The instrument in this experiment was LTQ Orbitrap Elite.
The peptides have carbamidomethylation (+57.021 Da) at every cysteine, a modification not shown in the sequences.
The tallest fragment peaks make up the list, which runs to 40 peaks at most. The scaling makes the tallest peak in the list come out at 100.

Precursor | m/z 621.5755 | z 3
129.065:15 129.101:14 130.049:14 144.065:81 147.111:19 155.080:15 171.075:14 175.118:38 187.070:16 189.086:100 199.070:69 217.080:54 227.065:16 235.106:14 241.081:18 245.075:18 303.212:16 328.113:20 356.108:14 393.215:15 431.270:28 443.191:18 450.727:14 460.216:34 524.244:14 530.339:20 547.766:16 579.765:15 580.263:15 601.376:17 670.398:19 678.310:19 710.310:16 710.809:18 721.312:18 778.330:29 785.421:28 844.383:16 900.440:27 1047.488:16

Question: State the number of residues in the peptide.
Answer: 15 residues in total.

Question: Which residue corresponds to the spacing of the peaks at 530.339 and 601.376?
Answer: Taking the difference yields 71.037, in agreement with alanine (A), residue mass 71.037.

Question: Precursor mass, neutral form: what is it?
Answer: 1861.705 Da, which is the difference m/z − 1.00728 multiplied by 3.

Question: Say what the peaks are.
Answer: {"175.118": "y1", "303.212": "y2", "431.270": "y3", "530.339": "y4", "601.376": "y5", "217.080": "b2", "670.398": "y6-H3PO4", "785.421": "y7-H3PO4", "393.215": "y7-H3PO4^2", "450.727": "y8-H3PO4^2", "1047.488": "y9-H3PO4", "524.244": "y9-H3PO4^2", "710.310": "y12-H3PO4^2", "199.070": "b2-H2O", "328.113": "b3-H2O", "189.086": "a2", "227.065": "int. ED-H2O", "245.075": "int. ED", "710.809": "y12-H3PO4^2 13C"}

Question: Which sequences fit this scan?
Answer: DTEDEQM[Oxidation]DDS[Phospho]AVQKR (99%)

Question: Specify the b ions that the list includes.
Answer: b2.

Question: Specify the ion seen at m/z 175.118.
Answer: m/z 175.118 represents y1, namely the last residue (R), charge 1+.